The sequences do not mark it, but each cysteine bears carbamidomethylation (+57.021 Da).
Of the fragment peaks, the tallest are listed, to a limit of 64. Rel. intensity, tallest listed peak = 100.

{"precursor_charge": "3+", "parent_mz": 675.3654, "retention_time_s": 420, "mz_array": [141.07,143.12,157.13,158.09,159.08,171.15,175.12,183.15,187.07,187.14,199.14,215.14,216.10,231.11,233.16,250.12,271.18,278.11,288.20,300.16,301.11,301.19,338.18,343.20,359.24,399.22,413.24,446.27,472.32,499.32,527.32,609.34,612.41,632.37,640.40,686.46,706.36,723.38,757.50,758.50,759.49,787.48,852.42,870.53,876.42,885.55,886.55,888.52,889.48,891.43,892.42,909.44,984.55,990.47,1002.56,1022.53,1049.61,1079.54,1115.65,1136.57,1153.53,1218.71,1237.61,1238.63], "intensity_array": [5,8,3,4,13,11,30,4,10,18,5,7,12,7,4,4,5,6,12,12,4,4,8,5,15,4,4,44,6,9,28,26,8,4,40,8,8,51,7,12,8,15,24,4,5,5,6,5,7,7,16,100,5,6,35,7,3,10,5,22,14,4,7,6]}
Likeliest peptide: KVDAIIFTGGLGENYSALR
Certainty: 85%
Lower-ranked matches: KVDAILFTGGLGENYSALR - 15%
PTMs: none
Formula: C91H146N24O28
Bond coverage: 15 of 18
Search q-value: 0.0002
Source protein: Acetate kinase (ackA, Q9ZKU5)
Protein positions: 322-340
Protein's organism: Helicobacter pylori
Measured neutral mass: 2023.074 Da
Assigned peaks (best match): [(175.12, "y1"), (288.20, "y2"), (359.24, "y3"), (446.27, "y4"), (609.34, "y5"), (723.38, "y6"), (852.42, "y7"), (909.44, "y8"), (1022.53, "y9"), (1079.54, "y10"), (1136.57, "y11"), (1237.61, "y12"), (343.20, "b3"), (527.32, "b5"), (640.40, "b6"), (787.48, "b7"), (888.52, "b8"), (1002.56, "b10"), (1115.65, "b11"), (158.09, "y1-NH3"), (271.18, "y2-NH3"), (706.36, "y6-NH3"), (891.43, "y8-H2O"), (892.42, "y8-NH3"), (984.55, "b10-H2O"), (499.32, "a5"), (612.41, "a6"), (141.07, "int TG-H2O"), (159.08, "int TG"), (187.07, "int DA"), (216.10, "int TGG"), (250.12, "int NY-CO"), (278.11, "int NY"), (300.16, "int DAI"), (301.11, "int GEN"), (399.22, "int VDAI"), (413.24, "int DAII"), (1238.63, "y12 iso1")]

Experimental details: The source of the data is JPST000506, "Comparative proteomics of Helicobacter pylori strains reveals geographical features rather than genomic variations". Recorded for this sample: organism: Helicobacter pylori. Enzymatic digestion was performed using trypsin.